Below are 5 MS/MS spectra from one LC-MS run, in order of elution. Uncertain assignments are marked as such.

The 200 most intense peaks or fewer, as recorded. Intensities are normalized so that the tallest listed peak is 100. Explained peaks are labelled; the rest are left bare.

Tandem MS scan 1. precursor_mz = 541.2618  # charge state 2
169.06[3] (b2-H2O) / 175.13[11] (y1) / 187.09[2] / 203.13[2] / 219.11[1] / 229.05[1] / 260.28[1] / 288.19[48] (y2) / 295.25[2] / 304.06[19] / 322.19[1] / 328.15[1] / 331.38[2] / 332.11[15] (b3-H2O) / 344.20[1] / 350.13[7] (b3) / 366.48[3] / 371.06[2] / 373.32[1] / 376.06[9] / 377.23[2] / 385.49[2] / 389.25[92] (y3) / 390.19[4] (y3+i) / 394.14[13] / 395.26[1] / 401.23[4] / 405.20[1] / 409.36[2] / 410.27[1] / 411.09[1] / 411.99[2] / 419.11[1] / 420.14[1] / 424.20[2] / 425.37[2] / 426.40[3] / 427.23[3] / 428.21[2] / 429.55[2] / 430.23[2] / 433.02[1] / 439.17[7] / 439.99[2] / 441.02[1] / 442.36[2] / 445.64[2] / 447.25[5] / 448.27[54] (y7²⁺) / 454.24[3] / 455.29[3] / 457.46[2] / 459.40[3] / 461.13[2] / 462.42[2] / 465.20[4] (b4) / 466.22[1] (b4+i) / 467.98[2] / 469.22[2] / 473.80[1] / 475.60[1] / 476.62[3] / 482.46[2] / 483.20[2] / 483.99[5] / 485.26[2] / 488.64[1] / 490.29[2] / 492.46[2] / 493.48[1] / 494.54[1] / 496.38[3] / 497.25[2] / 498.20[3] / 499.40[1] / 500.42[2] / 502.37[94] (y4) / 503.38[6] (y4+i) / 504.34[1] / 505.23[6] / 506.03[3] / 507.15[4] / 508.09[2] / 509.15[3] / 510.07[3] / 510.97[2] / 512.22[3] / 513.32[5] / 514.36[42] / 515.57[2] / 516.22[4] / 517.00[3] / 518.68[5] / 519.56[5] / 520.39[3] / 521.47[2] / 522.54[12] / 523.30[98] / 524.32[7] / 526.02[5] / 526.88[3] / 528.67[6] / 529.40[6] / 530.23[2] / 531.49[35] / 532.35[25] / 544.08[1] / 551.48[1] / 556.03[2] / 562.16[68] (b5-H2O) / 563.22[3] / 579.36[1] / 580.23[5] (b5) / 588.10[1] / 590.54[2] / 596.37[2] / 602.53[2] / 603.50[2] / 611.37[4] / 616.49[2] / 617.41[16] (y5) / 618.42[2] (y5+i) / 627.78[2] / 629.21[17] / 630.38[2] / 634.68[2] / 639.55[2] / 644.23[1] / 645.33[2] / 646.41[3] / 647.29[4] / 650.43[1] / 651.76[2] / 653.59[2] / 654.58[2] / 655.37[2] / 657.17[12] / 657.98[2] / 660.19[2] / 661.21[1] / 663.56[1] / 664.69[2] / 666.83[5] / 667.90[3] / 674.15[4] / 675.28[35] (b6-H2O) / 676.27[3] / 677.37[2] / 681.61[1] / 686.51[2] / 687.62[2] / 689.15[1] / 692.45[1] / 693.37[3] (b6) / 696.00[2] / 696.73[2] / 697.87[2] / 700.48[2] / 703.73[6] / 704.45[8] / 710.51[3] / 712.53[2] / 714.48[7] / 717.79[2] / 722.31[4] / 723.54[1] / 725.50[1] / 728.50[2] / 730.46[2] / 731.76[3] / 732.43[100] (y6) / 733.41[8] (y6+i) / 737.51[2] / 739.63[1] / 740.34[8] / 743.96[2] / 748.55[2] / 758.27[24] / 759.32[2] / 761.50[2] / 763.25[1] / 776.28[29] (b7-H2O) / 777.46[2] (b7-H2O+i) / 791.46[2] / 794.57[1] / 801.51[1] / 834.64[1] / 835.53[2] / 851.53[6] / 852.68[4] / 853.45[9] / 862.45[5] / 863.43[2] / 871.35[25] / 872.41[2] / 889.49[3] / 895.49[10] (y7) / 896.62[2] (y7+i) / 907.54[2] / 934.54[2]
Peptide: EGYN[Deamidated]DLTLR (99%)
Monoisotopic mass: 1080.5088 Da
Precursor error: +0.3 ppm

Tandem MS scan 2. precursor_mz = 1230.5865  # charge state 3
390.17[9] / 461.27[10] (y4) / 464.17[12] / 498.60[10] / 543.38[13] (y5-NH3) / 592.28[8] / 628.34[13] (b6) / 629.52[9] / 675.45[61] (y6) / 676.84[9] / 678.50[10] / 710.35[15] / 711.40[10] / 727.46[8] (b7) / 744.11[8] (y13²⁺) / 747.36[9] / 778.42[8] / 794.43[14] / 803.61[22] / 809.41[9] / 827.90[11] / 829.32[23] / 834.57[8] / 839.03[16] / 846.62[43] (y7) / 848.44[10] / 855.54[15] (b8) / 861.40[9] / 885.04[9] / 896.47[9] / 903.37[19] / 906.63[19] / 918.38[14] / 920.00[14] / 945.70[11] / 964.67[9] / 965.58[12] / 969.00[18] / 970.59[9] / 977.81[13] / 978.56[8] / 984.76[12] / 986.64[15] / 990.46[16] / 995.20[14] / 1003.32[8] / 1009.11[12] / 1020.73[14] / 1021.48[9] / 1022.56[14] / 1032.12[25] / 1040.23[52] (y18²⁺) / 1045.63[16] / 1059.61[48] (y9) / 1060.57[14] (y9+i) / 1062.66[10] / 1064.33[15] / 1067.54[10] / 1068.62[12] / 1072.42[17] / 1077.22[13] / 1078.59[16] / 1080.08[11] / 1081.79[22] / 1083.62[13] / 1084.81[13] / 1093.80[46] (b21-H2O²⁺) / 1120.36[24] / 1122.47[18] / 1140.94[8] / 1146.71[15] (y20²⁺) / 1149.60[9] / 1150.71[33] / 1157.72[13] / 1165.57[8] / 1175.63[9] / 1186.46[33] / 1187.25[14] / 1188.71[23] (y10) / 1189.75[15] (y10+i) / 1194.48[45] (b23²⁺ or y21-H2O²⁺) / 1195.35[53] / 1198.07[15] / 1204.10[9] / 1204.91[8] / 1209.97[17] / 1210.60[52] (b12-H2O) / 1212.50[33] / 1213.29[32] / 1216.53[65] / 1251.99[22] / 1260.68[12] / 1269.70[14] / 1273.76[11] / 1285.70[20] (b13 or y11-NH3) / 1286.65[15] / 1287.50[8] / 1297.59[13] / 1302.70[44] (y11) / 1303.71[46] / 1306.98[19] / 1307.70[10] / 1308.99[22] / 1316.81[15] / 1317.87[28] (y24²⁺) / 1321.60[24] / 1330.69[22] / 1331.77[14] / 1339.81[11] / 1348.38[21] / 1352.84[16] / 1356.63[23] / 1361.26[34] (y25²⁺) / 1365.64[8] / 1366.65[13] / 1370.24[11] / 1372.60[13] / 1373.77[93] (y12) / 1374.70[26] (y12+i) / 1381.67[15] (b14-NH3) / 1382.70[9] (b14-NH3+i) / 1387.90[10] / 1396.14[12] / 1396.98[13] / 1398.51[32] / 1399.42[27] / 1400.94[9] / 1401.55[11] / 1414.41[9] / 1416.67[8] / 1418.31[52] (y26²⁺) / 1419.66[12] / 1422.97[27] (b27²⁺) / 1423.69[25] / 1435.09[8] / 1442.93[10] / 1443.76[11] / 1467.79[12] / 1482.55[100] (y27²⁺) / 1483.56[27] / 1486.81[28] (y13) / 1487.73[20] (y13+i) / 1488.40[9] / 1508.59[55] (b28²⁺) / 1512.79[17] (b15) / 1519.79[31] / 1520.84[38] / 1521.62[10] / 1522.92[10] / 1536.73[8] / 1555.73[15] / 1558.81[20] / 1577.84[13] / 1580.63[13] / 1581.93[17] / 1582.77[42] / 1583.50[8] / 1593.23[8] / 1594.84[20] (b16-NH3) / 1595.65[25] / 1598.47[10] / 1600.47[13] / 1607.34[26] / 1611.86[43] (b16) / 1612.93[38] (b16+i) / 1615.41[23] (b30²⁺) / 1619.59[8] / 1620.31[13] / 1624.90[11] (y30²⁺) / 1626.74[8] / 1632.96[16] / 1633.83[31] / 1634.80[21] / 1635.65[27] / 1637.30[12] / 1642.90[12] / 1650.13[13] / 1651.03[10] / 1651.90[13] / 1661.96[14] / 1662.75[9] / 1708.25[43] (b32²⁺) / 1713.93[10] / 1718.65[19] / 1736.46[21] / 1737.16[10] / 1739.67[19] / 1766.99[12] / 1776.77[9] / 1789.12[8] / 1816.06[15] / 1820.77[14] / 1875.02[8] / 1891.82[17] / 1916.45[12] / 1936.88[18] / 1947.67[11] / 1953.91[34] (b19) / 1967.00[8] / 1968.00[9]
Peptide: NVNNDAVQNSGDGLNVQDVSYIANENVK[Carbamyl]DVANEK (90%)
Monoisotopic mass: 3688.7201 Da
Precursor error: +4.8 ppm

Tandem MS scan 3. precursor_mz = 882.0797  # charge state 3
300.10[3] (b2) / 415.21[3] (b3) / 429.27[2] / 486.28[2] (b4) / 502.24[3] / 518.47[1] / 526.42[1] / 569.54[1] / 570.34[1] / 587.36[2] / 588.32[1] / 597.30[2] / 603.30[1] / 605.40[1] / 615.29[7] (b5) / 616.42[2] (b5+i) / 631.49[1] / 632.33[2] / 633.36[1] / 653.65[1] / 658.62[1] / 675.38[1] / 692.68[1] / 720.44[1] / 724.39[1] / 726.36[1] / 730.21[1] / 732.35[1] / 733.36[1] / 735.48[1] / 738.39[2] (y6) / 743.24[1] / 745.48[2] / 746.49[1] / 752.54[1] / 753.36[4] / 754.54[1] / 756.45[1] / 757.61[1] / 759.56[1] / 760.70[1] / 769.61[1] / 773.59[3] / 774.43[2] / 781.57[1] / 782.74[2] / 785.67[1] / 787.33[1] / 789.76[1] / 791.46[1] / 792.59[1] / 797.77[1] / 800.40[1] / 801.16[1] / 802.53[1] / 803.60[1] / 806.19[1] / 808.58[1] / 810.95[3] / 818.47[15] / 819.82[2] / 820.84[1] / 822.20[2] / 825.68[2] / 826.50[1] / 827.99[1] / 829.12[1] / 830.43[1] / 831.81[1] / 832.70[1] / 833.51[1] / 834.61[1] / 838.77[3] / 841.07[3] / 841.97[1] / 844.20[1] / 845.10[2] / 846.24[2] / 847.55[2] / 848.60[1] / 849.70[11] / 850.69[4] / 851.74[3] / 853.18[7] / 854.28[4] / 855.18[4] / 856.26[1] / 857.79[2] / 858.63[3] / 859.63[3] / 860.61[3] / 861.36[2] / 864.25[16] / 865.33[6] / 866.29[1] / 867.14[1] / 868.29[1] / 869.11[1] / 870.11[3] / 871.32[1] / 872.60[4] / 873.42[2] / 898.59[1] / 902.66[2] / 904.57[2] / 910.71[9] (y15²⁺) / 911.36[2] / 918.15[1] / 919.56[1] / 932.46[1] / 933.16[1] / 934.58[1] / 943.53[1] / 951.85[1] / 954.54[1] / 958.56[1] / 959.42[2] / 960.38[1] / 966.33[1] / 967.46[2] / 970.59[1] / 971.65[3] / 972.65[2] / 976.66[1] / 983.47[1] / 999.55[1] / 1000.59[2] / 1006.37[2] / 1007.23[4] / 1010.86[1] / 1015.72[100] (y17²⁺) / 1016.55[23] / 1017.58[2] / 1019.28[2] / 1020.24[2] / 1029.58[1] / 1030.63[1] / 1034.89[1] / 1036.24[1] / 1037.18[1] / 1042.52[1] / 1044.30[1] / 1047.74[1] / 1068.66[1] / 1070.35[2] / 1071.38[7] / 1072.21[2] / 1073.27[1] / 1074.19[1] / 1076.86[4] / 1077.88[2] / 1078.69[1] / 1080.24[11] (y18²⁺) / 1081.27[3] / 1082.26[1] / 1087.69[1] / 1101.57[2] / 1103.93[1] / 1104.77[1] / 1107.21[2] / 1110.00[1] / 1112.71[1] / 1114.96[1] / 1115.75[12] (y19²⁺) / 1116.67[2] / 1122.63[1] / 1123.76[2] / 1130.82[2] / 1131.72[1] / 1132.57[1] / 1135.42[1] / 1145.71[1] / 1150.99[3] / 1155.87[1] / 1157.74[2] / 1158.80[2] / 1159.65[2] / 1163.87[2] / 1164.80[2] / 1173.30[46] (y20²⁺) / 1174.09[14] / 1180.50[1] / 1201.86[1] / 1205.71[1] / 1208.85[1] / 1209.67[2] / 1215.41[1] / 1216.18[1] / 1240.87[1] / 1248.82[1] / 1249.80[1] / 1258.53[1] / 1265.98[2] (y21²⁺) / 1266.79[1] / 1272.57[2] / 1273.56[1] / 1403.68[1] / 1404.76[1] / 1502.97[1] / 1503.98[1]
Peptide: IWDAEPINN[Deamidated]FQLDSFDKGDYQK (25%); else IWDAEPIN[Deamidated]NFQLDSFDKGDYQK (25%); else IWDAEPINNFQLDSFDKGDYQ[Deamidated]K (15%); else IWDAEPINNFQ[Deamidated]LDSFDKGDYQK (10%); else another sequence or form (25%)
The fragments leave the site open.

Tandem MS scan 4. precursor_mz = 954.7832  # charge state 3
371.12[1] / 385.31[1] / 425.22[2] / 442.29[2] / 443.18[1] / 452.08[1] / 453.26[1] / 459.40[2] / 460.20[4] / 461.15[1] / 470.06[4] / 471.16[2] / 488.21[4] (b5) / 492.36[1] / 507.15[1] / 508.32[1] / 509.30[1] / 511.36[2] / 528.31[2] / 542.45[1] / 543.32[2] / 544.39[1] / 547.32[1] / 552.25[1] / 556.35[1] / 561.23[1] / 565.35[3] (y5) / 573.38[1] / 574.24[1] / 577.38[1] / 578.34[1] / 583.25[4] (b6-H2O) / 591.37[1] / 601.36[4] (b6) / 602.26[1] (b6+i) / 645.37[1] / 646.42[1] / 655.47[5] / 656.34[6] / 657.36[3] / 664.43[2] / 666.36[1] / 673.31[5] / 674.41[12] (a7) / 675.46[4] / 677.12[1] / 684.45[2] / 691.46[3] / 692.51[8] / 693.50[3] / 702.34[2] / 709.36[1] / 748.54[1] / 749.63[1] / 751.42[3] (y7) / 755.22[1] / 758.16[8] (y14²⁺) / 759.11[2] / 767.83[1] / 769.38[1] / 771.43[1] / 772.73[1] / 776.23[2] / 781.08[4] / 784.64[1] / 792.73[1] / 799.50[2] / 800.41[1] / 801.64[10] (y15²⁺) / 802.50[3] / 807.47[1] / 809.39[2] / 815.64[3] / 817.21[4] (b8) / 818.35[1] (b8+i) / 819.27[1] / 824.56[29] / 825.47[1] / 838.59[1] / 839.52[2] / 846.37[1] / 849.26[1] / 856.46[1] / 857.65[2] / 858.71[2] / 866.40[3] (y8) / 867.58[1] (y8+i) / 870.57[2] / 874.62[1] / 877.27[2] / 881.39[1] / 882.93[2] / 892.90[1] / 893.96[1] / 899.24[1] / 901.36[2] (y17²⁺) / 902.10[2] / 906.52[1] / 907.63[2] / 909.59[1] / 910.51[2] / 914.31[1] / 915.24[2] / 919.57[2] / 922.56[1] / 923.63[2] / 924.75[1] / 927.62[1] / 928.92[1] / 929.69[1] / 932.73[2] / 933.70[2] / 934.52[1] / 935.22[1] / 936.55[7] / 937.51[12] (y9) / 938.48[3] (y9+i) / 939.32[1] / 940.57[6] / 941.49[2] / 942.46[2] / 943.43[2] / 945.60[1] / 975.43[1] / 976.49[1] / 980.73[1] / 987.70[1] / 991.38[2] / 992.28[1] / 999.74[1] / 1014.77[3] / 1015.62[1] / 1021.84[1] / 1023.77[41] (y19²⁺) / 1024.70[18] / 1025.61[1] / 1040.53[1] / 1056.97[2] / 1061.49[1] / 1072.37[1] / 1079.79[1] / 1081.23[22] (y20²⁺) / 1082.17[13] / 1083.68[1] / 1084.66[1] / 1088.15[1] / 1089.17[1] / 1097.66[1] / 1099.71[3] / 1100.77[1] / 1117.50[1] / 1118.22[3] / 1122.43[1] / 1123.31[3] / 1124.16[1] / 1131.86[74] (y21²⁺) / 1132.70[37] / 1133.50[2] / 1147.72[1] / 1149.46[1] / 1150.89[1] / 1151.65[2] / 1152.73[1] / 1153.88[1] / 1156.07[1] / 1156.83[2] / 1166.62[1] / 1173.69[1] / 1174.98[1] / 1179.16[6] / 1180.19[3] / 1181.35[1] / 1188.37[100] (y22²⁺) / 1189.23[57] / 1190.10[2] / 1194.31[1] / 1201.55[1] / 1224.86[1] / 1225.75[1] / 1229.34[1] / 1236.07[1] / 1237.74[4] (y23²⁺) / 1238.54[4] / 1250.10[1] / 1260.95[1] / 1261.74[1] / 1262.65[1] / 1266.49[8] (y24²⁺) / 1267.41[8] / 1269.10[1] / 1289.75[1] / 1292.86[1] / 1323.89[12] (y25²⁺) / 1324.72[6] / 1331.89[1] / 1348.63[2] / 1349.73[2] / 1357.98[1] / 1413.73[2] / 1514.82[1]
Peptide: SEN[Deamidated]GVITDPFSLSPEHTLADADSLM[Oxidation]AK (90%)
Monoisotopic mass: 2861.3277 Da
Precursor error: +0.0 ppm

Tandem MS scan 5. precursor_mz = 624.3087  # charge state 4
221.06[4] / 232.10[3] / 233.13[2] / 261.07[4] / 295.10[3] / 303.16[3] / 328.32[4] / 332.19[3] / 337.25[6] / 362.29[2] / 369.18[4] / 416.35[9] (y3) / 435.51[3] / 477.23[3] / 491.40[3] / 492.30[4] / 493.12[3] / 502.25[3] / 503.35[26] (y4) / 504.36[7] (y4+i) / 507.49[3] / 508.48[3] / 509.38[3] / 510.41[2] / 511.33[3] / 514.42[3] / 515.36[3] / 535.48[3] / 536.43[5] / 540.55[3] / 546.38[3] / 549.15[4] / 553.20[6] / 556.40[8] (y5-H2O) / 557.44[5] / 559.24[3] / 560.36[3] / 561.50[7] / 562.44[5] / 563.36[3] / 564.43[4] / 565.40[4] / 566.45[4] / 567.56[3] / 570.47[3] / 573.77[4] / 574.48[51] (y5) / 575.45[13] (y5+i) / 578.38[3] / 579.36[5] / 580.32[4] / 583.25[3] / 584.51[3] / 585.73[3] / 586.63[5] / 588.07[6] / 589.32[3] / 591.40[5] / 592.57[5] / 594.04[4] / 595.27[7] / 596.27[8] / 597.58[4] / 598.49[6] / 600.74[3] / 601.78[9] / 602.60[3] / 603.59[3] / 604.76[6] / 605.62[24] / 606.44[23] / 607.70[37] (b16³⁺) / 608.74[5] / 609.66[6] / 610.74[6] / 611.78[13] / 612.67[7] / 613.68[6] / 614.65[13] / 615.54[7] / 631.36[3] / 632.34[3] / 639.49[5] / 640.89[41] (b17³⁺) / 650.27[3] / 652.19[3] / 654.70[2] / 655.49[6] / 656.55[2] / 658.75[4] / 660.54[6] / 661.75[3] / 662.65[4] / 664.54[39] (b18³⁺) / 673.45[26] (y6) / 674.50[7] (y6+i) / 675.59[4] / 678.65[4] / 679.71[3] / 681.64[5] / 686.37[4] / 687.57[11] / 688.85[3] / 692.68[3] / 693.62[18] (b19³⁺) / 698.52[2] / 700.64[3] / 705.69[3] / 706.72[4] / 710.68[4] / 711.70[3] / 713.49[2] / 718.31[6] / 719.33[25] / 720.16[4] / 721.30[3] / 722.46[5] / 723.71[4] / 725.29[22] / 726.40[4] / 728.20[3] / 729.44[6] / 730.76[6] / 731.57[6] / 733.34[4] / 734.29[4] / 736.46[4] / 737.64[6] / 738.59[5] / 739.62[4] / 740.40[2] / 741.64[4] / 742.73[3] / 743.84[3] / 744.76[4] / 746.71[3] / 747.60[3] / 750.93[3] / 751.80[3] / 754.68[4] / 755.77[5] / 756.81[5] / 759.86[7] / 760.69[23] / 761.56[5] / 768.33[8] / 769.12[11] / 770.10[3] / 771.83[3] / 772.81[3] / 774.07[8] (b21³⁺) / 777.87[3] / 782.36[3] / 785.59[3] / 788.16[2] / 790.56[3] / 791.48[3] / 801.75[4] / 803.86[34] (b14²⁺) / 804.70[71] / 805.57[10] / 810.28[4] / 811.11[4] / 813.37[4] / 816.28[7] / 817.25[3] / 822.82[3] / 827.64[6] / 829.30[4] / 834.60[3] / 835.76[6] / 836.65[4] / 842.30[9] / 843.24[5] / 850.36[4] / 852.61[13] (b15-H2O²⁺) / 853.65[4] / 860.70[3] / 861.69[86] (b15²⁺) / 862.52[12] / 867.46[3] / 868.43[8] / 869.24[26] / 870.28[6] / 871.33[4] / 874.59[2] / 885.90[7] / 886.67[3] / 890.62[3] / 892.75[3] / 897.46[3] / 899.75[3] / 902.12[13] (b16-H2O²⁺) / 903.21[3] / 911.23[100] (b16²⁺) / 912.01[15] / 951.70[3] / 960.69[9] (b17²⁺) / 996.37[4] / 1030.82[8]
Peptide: ENVHFHNNEVVTADDVVASLQR picked at isotope +1 (98%)
Monoisotopic mass: 2492.2044 Da

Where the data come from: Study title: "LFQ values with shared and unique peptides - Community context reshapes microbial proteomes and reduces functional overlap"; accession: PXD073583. The sample: medium: YCFA medium. The proteins underwent trypsin digestion. The technique used to fragment the peptides was CID. Fragment m/z values are accurate only to about 0.5.